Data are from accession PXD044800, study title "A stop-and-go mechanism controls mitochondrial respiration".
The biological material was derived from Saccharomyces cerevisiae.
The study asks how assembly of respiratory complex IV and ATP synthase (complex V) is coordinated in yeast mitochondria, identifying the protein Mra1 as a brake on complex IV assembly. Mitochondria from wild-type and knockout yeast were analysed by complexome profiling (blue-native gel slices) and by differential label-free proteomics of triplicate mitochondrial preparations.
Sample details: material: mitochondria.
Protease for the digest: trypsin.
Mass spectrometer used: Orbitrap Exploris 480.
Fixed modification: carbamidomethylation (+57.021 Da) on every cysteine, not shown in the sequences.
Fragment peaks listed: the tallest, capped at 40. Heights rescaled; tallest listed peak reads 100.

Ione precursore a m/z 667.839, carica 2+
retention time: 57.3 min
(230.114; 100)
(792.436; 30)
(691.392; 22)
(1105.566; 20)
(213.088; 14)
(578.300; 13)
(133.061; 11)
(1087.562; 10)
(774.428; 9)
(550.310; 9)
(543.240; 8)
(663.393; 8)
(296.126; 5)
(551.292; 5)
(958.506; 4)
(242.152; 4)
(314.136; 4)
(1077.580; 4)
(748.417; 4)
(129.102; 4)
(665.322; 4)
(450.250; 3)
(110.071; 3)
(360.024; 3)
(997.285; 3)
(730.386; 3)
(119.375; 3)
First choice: LQAQHLTPSEPN (98%)
Calculated mass: 1333.6626 Da
Explained intensity: 89%
Bonds covered: 6 of 11
Protein's organism: Saccharomyces cerevisiae
Measured neutral mass: 1333.663 Da
Order not fixed by the main ion series: L1-Q2, A3-H5, P8-E10
Explained peaks:
| m/z | ion |
|---|---|
| 110.07 | immonium H |
| 133.06 | y1 |
| 213.09 | y2-NH3 |
| 230.11 | y2 |
| 242.15 | b2 |
| 296.13 | internal PSE-H2O |
| 314.14 | internal PSE |
| 543.24 | y5 |
| 550.31 | a5 |
| 578.30 | b5 |
| 663.39 | a6 |
| 691.39 | b6 |
| 774.43 | b7-H2O |
| 792.44 | b7 |
| 958.51 | b9-H2O |
| 1087.56 | b10-H2O |
| 1105.57 | b10 |